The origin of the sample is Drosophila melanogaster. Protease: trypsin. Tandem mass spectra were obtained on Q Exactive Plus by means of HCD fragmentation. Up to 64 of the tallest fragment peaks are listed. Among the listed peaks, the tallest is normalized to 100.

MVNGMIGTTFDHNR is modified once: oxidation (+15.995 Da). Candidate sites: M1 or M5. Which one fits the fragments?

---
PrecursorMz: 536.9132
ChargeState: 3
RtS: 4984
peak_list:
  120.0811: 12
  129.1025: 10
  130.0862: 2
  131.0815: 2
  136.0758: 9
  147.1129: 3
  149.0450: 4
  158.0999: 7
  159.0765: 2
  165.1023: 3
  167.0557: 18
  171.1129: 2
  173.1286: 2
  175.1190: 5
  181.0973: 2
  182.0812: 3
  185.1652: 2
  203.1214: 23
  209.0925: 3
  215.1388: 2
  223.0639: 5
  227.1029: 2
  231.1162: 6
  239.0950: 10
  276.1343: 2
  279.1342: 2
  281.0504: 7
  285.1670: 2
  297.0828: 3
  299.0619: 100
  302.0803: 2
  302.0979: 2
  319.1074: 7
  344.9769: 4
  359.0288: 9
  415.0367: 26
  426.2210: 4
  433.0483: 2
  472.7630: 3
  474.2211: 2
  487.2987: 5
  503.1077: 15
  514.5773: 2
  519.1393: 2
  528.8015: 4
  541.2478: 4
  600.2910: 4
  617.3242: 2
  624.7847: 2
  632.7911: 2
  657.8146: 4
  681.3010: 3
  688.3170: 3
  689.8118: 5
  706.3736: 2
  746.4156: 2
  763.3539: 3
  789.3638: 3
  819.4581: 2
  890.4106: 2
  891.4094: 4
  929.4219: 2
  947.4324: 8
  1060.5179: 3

Position of the modification: M5. Written out: MVNGM[+15.9949]IGTTFDHNR. Take b2 at 231.1162, y11^2 at 632.7911 and y12^2 at 689.8118: this evidence fits M5 and not M1.

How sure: 99%
Labelled peaks: [(175.12, "y1"), (426.22, "y3"), (541.25, "y4"), (688.32, "y5"), (789.36, "y6"), (890.41, "y7"), (947.43, "y8"), (474.22, "y8^2"), (1060.52, "y9"), (632.79, "y11^2"), (689.81, "y12^2"), (231.12, "b2"), (929.42, "y8-18"), (657.81, "y12-64^2"), (681.30, "y12-17^2"), (203.12, "a2"), (319.11, "internal NGM[+15.9949]"), (120.08, "imm(F)")]